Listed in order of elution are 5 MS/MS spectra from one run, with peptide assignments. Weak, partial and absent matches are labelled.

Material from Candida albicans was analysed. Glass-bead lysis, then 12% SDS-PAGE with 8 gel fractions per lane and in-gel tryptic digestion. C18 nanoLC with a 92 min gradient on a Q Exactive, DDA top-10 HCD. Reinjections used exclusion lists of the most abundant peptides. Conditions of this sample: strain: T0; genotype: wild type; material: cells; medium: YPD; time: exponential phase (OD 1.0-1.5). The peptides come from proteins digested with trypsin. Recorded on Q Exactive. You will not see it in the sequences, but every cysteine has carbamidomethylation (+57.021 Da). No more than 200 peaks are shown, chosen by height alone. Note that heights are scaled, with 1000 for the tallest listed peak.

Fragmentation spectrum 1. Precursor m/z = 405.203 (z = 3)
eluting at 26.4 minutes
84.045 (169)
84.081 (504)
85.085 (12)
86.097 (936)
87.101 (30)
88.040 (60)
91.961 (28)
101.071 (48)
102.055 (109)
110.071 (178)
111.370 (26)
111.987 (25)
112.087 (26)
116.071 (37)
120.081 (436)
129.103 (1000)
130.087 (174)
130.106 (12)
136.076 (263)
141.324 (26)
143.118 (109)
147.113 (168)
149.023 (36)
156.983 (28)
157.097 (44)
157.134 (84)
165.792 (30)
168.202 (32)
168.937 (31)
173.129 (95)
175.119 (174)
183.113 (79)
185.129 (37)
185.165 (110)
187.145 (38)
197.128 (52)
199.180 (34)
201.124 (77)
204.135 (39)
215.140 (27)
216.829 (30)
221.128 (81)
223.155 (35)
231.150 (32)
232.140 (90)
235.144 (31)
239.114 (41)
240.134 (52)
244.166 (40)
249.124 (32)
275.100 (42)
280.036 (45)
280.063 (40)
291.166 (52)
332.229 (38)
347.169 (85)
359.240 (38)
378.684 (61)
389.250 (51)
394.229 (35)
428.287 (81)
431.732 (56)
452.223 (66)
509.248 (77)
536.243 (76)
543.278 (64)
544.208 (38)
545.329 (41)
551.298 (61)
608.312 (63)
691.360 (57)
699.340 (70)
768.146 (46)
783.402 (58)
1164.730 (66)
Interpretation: no confident match

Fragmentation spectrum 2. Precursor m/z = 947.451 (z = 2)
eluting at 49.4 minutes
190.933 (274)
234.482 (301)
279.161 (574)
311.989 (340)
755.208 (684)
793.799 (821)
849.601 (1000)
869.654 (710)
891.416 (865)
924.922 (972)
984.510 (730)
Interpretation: K[Acetyl]WANVQAYHTDPMYK
Confidence: very low, 30%
Annotated peaks: y7 = 891.42

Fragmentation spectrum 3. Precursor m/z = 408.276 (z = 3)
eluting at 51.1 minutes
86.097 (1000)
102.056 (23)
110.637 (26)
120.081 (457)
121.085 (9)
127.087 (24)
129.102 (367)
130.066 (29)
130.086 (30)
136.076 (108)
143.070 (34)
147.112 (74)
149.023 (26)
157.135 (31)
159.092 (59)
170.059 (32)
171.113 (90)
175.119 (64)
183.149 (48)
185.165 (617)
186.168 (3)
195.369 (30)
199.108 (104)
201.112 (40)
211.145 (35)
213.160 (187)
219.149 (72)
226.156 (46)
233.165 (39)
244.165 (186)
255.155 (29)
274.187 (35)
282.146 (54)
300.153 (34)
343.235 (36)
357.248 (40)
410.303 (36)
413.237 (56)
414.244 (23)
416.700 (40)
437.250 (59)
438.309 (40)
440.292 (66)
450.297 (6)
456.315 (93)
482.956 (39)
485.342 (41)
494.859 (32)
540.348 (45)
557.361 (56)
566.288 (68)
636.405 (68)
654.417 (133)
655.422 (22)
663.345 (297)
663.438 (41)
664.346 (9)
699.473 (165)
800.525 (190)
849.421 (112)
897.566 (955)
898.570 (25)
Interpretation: LVIPTTIKLPK
Confidence: high, 99%
Bond coverage: 8 of 10
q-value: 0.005
Annotated peaks: y1 +K = 147.11, y2 +P = 244.17, y3 +L = 357.25, y4 +K = 485.34, y6 +TI = 699.47, y7 +T = 800.53, y8 +P = 897.57, b2 +LV = 213.16, y1-18 = 129.10, y1-17 = 130.09, y2-18 = 226.16, a2 = 185.17, int PT-28 = 171.11, int IP-28 = 183.15, int PT = 199.11, int IP = 211.15, int PTT-18 = 282.15, int PTT = 300.15, int TIK = 343.24, int IPTT = 413.24, int TIKL = 456.32, int PTTIKL = 654.42, immonium L/I = 86.10, a2 isotope = 186.17, int IPTT isotope = 414.24, int PTTIKL isotope = 655.42, y8 isotope = 898.57

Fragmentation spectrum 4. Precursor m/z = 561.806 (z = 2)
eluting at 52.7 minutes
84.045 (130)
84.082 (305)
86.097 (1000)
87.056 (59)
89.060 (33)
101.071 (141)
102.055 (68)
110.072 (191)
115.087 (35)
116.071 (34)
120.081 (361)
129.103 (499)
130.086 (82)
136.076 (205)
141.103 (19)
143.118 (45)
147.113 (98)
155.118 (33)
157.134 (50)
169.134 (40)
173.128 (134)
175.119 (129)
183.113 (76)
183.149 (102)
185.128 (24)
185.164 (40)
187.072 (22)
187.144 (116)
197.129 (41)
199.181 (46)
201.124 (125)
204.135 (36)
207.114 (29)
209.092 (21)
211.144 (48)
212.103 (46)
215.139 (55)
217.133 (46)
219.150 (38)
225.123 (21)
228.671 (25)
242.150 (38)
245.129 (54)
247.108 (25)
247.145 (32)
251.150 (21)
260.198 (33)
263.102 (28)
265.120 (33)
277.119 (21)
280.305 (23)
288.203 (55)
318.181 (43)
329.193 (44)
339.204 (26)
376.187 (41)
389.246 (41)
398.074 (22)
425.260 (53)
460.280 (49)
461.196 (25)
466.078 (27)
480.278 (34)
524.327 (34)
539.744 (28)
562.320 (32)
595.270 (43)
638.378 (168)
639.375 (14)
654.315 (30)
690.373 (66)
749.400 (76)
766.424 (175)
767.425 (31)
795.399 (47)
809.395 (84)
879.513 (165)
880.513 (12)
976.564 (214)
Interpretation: VTLSFDAELK
Confidence: medium, 80%
Annotated peaks: y1 +K = 147.11, y2 +L = 260.20, y3 +E = 389.25, y4 +A = 460.28, y7 +SFD = 809.40, b2 +VT = 201.12, y1-18 = 129.10, y1-17 = 130.09, b2-18 = 183.11, a2 = 173.13, immonium E-18 = 84.05, immonium K-17 = 84.08, immonium L/I = 86.10, immonium E = 102.06, immonium F = 120.08

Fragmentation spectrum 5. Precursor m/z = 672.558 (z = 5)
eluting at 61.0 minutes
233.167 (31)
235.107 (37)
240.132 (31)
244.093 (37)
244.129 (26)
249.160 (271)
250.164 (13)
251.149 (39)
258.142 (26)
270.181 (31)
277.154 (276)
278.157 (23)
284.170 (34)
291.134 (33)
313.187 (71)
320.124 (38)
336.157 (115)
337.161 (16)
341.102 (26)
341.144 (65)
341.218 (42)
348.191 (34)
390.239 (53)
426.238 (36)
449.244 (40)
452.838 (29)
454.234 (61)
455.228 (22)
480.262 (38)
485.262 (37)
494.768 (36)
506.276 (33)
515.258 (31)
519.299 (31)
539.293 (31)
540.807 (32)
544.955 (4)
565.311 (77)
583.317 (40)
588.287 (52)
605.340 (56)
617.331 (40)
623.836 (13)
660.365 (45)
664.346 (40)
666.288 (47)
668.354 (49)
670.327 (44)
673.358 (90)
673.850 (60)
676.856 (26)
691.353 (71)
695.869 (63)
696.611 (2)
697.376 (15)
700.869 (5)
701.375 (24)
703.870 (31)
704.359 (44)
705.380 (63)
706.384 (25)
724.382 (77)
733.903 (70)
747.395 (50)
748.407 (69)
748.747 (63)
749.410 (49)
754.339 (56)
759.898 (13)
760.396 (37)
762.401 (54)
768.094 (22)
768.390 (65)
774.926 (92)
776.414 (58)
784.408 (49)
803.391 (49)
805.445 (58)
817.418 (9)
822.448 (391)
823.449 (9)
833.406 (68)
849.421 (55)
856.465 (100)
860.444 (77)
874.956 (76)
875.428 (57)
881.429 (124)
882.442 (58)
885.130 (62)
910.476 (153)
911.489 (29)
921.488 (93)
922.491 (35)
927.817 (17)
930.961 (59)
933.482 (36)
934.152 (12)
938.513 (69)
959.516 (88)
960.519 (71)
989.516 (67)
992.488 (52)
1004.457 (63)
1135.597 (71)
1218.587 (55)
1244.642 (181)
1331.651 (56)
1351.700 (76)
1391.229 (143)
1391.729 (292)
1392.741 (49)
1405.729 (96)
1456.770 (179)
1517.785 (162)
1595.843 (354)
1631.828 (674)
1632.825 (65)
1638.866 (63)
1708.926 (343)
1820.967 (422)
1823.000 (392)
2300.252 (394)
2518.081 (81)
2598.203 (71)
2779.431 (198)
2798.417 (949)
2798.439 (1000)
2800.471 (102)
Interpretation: TAYLIPENIKDKIVEDATTNGLHPQEIAHK
Confidence: low, 55%
Annotated peaks: y2 +HK = 284.17, y7 = 822.45, y8 +H = 959.52, y8(2+) = 480.26, y10(2+) +GL = 565.31, y14(3+) = 506.28, y15 +D = 1631.83, b3 +TAY = 336.16, b4 +L = 449.24, b25(3+) = 921.49, y12-17(2+) = 664.35, y25-18 = 2779.43, b21-17(2+) = 1135.60, b3 isotope = 337.16, y7 isotope = 823.45, y8 isotope = 960.52, y15 isotope = 1632.83